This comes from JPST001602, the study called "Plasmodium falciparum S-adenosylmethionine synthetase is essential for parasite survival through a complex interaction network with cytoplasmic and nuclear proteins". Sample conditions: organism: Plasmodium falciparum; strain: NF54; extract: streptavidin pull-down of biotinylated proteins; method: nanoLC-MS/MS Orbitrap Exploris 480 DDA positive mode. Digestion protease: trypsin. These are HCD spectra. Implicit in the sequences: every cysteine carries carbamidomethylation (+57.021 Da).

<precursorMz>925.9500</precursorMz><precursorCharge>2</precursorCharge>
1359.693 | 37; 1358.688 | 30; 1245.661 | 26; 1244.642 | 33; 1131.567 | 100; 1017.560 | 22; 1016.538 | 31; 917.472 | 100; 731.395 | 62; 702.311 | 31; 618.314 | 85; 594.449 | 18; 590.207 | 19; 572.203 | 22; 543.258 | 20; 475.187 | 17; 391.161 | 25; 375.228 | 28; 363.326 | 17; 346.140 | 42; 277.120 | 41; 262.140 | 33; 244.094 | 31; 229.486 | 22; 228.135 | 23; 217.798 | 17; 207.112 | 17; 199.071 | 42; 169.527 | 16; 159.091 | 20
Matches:
  ESFENLDVWINEIDK: confident
Formula: C83H123N19O29
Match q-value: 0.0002
Measured neutral mass: 1849.885 Da
Fragment ions: 262.14: y2, 375.23: y3, 618.31: y5, 731.40: y6, 917.47: y7, 1016.54: y8, 1131.57: y9, 1244.64: y10, 1358.69: y11, 199.07: b2-H2O, 346.14: b3-H2O, 475.19: b4-H2O, 590.21: b5-NH3, 702.31: b6-H2O, 228.14: internal-NL, 244.09: internal-EN, 277.12: internal-FE, 391.16: internal-FEN, 543.26: internal-WINE, 159.09: W immonium, 1359.69: y11 isotope